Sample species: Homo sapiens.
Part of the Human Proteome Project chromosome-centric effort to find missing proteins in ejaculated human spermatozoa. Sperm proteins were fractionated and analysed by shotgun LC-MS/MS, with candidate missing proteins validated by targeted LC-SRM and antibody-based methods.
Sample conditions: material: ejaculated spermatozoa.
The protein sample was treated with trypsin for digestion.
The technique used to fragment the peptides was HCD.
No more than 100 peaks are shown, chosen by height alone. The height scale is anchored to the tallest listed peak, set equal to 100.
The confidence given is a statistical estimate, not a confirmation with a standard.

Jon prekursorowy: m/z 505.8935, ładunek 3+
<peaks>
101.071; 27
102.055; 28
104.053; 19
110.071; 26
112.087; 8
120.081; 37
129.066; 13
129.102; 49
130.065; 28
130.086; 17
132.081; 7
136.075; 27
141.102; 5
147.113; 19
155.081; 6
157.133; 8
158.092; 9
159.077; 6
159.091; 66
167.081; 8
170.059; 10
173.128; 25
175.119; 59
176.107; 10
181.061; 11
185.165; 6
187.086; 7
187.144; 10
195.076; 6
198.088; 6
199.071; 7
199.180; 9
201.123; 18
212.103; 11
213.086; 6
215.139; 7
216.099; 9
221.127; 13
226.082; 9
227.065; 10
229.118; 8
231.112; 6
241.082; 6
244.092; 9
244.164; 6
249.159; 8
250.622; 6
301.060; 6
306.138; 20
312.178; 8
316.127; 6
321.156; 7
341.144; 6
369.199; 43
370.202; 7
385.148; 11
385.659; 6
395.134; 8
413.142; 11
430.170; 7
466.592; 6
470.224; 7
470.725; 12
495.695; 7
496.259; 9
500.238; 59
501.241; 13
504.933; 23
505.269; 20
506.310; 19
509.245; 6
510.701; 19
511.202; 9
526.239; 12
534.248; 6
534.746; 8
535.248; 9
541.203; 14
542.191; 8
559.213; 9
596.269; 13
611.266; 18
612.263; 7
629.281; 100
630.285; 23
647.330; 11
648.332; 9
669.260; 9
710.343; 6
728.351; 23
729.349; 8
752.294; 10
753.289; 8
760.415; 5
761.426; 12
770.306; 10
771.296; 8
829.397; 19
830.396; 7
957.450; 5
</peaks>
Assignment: QDWEQTVEMGHR 99%
Mods: none | Monoisotopic mass: 1514.6572 Da | Share of listed intensity explained: 56% | Cleavages seen: 10 of 11 | Protein: Tetratricopeptide repeat protein 21A (TTC21A, Q8NDW8) | Neutral mass: 1514.659 Da | Order taken from the database: Q1-D2
Annotation: 175.119 y1 | 312.178 y2 | 369.199 y3 | 500.238 y4 | 250.622 y4^2 | 629.281 y5 | 728.351 y6 | 829.397 y7 | 957.450 y8 | 244.092 b2 | 430.170 b3 | 559.213 b4 | 158.092 y1-17 | 611.266 y5-18 | 306.138 y5-18^2 | 710.343 y6-18 | 470.224 y8-18^2 | 534.746 y9-18^2 | 226.082 b2-18 | 227.065 b2-17 | 413.142 b3-17 | 541.203 b4-18 | 542.191 b4-17 | 669.260 b5-18 | 770.306 b6-18 | 771.296 b6-17 | 101.071 a1 | 216.099 a2 | 173.128 internal-TV-28 | 201.123 internal-TV | 229.118 internal-VE | 316.127 internal-WE | 102.055 immonium E | 104.053 immonium M | 110.071 immonium H | 112.087 immonium R-17 | 159.091 immonium W | 370.202 y3+i | 501.241 y4+i | 535.248 y9-18^2+i | 630.285 y5+i | 729.349 y6+i | 830.396 y7+i